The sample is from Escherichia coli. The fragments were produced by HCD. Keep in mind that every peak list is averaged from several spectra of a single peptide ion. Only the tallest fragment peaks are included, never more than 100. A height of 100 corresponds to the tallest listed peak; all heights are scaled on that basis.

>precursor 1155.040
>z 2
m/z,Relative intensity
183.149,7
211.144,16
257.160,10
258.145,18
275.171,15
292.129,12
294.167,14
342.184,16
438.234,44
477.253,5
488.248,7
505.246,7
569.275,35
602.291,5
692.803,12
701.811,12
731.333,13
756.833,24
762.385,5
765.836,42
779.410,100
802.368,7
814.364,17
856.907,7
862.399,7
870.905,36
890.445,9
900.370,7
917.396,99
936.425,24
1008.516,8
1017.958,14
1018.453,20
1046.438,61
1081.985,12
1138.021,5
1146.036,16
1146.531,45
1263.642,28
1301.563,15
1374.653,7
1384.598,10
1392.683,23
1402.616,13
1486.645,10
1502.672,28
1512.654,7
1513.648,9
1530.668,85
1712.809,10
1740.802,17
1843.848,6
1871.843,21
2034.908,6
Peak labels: y2 275.17 | y3 438.23 | y4 569.28 | y6 779.41 | y8 1008.52 | y11 1263.64 | y12 1392.68 | b2 294.17 | b4 488.25 | b5 602.29 | b6 731.33 | b7 802.37 | b8 917.40 | b9 1046.44 | b12 1301.56 | b13 1402.62 | b13^2 701.81 | b14 1530.67 | b14^2 765.84 | b15^2 814.36 | b16 1740.80 | b16^2 870.91 | b17 1871.84 | b17^2 936.43 | b18 2034.91 | b18^2 1017.96 | b19^2 1081.99 | y2-H2O 257.16 | y2-NH3 258.15 | y6-NH3 762.39 | y7-NH3 890.45 | b8-NH3 900.37 | b13-H2O 1384.60 | b13-H2O^2 692.80 | b14-H2O 1512.65 | b14-NH3 1513.65 | b14-H2O^2 756.83 | b16-NH3^2 862.40 | a9 1018.45 | a14 1502.67 | a16 1712.81 | a17 1843.85 | parent-H2O^2 1146.04 | parent-NH3^2 1146.53 | int(PL-CO) 183.15 | int(PL) 211.14 | int(YQ) 292.13 | int(PLM) 342.18 | int(PLMY) 505.25
Leading candidate: RHGHNEADEPSATQPLMYQK, probability 99%
Modifications: none | Theoretical neutral mass: 2308.0655 Da | Explained intensity: 97% | Protein's organism: Escherichia coli | Order not shown by the fragments: R1-H2, G3-H4, P10-A12